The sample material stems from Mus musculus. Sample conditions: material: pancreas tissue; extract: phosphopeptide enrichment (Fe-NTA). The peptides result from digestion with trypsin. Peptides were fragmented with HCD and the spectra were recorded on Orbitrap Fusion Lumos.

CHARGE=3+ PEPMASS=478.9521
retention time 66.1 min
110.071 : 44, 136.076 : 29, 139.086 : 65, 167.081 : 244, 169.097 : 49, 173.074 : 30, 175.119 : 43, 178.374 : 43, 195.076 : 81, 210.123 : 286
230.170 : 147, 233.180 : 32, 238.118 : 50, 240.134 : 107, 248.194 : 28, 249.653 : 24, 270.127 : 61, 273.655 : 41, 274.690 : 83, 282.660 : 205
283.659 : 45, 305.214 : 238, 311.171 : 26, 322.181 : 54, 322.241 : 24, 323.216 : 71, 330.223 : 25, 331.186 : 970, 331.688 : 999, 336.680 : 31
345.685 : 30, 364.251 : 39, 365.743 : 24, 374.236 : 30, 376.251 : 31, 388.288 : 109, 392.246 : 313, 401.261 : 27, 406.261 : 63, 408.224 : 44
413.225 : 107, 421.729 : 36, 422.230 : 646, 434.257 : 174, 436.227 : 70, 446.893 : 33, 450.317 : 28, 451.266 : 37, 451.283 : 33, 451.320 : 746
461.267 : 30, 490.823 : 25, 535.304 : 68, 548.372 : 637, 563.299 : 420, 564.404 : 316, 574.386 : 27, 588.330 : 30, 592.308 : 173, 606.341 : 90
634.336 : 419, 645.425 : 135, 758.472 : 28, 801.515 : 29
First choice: (tmtpro)-EEAAS(-h2o)PLK(tmtpro) - high
Theoretical neutral mass: 1433.8375 Da
Bonds covered: 6 of 7
Protein match: Arginine-glutamic acid dipeptide repeats protein (Rere, Q80TZ9)
Protein positions: 638-645
Taxon: Mus musculus
Measured neutral mass: 1433.834 Da
Residues whose order the peaks leave open: S5-P6
Peak assignments: y1+ at 451.320 | y2+ at 564.404 | y4++ at 365.743 | y5+ at 801.515 | y5++ at 401.261 | b1+ at 434.257 | b2+ at 563.299 | b3+ at 634.336 | a1+ at 406.261 | a2+ at 535.304 | a3+ at 606.341 | internal AS(-h2o)P at 238.118 | whole tag at 305.214